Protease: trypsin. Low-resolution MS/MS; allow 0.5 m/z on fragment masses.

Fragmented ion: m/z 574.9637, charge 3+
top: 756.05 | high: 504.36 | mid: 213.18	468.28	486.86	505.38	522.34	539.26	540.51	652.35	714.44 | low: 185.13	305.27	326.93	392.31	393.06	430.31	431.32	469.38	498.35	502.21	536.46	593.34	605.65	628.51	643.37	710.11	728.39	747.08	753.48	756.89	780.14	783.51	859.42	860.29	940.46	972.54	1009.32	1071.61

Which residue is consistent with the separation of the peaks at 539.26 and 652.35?
The observed gap, 113.09, agrees with the residue mass of leucine or isoleucine (L/I), 113.08.

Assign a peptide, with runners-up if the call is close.
LVPGFEAPEMLAYSAK [0.99]

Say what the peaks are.
756.05 -> y14++, 539.26 -> y5, 468.28 -> y4, 522.34 -> y5-NH3, 652.35 -> y6, 714.44 -> b7, 213.18 -> b2, 628.51 -> b12++, 747.08 -> y14-H2O++, 1071.61 -> b10, 392.31 -> y7++, 536.46 -> b10++, 710.11 -> b13++, 783.51 -> y7, 185.13 -> a2, 780.14 -> b15-H2O++, 469.38 -> y4 isotope, 643.37 -> b6, 940.46 -> b9

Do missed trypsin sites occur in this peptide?
Zero.

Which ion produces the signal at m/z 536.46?
The ion observed at m/z 536.46 is b10++. It represents the first 10 residues (LVPGFEAPEM), charge 2+.

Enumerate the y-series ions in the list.
y4, y5, y6, y7 and y14.

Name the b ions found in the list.
b2, b6, b7, b9, b10, b12 and b13.